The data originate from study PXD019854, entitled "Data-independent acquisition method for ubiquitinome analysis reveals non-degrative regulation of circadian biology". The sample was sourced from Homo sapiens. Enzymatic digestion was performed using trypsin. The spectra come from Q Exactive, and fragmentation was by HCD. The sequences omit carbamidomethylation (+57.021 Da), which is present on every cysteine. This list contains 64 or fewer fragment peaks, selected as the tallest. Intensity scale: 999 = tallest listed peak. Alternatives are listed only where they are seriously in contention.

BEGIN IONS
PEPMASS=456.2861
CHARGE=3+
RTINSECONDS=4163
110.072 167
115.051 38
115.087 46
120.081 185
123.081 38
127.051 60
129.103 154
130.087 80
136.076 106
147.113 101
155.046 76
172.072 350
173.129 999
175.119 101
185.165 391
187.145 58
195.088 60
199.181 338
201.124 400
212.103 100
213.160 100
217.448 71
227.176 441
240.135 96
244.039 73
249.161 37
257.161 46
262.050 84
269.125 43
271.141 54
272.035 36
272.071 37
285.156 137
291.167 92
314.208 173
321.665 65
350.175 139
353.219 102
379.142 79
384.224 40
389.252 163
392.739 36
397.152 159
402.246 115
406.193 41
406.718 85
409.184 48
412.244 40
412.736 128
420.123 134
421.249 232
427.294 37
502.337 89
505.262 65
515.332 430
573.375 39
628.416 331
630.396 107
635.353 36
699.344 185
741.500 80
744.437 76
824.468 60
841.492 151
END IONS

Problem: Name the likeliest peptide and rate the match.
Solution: SLLLVPNGALK(gg)K [confident, 99%]

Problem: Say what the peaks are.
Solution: 129.103 (y1-H2O), 130.087 (y1-NH3), 147.113 (y1), 173.129 (a2), 201.124 (b2), 269.125 (internal PNG), 314.208 (b3), 389.252 (y2), 412.736 (y7-NH3²⁺), 421.249 (y7²⁺), 427.294 (b4), 502.337 (y3), 573.375 (y4), 630.396 (y5), 744.437 (y6), 824.468 (y7-NH3), 841.492 (y7)

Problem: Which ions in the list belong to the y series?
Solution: y1, y2, y3, y4, y5, y6 and y7.

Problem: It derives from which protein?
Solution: COMM domain-containing protein 7 (COMMD7, Q86VX2), residues 74 to 85.